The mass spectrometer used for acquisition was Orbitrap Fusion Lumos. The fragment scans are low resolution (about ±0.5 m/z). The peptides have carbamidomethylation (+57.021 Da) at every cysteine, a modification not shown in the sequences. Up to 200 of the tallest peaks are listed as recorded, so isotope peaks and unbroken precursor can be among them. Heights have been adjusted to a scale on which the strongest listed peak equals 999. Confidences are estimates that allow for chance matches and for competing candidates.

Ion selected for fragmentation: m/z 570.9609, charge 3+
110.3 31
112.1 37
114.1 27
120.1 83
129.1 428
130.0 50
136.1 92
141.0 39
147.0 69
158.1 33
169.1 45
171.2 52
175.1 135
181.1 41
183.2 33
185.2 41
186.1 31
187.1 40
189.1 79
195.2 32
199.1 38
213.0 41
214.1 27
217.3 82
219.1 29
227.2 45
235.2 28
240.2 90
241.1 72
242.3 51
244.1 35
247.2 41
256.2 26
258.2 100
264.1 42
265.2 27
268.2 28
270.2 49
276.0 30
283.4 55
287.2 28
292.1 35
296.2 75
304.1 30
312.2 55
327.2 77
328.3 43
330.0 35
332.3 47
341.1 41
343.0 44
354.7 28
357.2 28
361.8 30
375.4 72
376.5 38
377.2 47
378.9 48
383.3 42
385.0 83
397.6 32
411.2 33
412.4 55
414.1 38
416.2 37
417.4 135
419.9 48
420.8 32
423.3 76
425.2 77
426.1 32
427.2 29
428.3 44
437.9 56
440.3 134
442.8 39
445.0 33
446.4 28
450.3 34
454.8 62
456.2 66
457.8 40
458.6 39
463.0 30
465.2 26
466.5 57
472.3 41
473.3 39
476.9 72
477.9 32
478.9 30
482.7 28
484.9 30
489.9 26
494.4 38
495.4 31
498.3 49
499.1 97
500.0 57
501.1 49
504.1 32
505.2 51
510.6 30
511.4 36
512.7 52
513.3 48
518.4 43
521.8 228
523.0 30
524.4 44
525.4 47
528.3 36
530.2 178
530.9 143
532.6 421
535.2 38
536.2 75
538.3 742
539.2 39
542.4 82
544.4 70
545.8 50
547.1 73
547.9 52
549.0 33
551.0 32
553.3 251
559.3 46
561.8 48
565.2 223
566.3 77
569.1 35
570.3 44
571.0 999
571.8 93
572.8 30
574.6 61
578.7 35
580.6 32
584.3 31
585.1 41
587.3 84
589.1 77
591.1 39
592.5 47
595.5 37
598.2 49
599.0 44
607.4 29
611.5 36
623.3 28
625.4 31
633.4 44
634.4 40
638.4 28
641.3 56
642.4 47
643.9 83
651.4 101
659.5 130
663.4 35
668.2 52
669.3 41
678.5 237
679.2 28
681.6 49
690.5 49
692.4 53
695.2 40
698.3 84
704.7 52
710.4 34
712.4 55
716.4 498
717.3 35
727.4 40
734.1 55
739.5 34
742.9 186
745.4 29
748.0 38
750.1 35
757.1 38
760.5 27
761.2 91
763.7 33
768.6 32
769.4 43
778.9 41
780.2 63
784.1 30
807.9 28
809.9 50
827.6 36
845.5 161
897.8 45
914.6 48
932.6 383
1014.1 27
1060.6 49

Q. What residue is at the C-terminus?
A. Arginine, written R.

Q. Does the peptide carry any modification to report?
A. Yes - phosphorylation on S3.

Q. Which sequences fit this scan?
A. KES[+79.9663]IIKSEGELLER [high]

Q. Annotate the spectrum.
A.
* 175.1 = y1
* 240.2 = b2-H2O
* 258.2 = b2
* 327.2 = b3-H3PO4
* 385.0 = b7-H3PO4^2
* 417.4 = y3
* 423.3 = y7^2
* 425.2 = b3
* 440.3 = b4-H3PO4
* 530.9 = y9^2
* 542.4 = b10-H3PO4^2
* 553.3 = b5-H3PO4
* 565.2 = prec-H2O^3
* 587.3 = y10^2
* 643.9 = y11^2
* 651.4 = b5
* 659.5 = y5
* 678.5 = y12-H3PO4^2
* 716.4 = y6
* 717.3 = y6+i
* 845.5 = y7
* 932.6 = y8
* 1060.6 = y9

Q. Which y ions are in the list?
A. y1, y3, y5, y6, y7, y8, y9, y10 and y11.

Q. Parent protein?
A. SH3 and PX domain-containing protein 2B (SH3PXD2B, A1X283), residues 526 to 539.

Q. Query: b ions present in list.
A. b2, b3 and b5.